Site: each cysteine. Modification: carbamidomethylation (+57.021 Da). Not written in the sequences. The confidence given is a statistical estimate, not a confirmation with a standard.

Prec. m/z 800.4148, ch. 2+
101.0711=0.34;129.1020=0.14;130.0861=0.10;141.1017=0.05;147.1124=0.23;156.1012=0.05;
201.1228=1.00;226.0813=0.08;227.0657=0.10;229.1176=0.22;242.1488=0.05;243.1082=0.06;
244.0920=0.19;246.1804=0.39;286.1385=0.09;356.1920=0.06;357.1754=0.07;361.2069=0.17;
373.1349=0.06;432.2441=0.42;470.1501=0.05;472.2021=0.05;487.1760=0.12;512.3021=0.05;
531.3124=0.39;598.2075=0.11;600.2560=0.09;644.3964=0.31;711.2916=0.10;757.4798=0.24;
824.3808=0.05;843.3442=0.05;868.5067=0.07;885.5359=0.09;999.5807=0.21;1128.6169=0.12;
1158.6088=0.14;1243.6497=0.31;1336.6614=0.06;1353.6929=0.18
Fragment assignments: 147.1124 is y1 +K, 246.1804 is y2 +V, 361.2069 is y3 +D, 432.2441 is y4 +A, 531.3124 is y5 +V, 644.3964 is y6 +L, 757.4798 is y7 +L, 885.5359 is y8 +Q, 999.5807 is y9 +N, 1128.6169 is y10 +E, 1243.6497 is y11 +D, 229.1176 is b2 +DI, 357.1754 is b3 +Q, 472.2021 is b4 +D, 843.3442 is b7 +ENQ, 129.1020 is y1-H2O, 130.0861 is y1-NH3, 868.5067 is y8-NH3, 1353.6929 is y12-H2O, 201.1228 is a2, 242.1488 is internal-IQ, 243.1082 is internal-NQ, 244.0920 is internal-QD, 286.1385 is internal-VAD, 356.1920 is internal-NQL, 373.1349 is internal-QDE, 487.1760 is internal-QDEN, 101.0711 is Imm-Q
Possible peptides:
1. DIQDENQLLVADVK, 0.99
Mods: none; Calculated monoisotopic mass: 1598.8152 Da; Matched intensity: 86%; Bond coverage: 12 of 13; Protein: Syntaxin-11 (STX11, O75558)

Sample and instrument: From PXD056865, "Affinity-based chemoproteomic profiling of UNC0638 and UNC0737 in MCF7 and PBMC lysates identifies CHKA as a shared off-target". Derived from Homo sapiens. Experimental condition: strain: peripheral blood mononuclear cells; material: whole cell lysate; extract: affinity pull-down on immobilised UNC0965 (biotinylated UNC0638). Cleaved with trypsin. Source instrument: Q Exactive. Fragments with a clear isotope pattern were recalculated as singly charged ions.